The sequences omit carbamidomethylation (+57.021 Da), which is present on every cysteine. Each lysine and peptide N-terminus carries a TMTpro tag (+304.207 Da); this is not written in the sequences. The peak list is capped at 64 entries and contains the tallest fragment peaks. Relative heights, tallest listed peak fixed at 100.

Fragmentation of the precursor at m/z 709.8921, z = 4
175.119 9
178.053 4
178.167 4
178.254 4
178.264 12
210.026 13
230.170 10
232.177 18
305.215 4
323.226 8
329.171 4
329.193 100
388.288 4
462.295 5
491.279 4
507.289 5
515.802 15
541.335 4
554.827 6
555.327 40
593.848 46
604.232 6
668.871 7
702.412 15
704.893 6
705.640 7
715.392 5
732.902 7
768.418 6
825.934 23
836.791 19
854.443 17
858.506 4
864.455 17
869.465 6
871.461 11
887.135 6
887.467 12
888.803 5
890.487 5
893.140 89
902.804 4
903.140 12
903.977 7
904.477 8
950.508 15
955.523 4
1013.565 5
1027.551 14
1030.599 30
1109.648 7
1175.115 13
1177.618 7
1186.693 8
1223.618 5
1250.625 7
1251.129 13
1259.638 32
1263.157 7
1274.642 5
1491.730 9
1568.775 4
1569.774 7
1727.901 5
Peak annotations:
ion	m/z
y1+ +R	175.12
y3+ +GP	329.19
y7+	1030.60
y7++	515.80
y9+ +GV	1186.69
y9++	593.85
y12++ +GAD	715.39
y16+	1727.90
y16++	864.46
b2+ +GE	491.28
b3++ +K	462.30
b5+ +GE	1109.65
b5++	555.33
b8++ +P(+15.99)GG	668.87
b10++ +AG	732.90
b11++ +A	768.42
b12++ +D	825.93
b13++ +G	854.44
b14++ +V	903.98
b18+++	836.79
y5-H2O+	858.51
y7-NH3+	1013.57
y7-NH3++	507.29
prec-NH3++++	705.64
internal PGKD	702.41
intact tag	305.22
b14++ M+1	904.48
Possible identities:
1. GEKGEP(+15.99)GGAGADGVPGKDGPR | 70%

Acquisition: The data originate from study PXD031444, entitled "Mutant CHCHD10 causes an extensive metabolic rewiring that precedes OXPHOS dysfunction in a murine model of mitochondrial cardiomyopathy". The biological material was derived from Mus musculus. Digestion of the proteins employed trypsin. The measurements used Orbitrap Fusion Lumos as the mass spectrometer and HCD for fragmentation.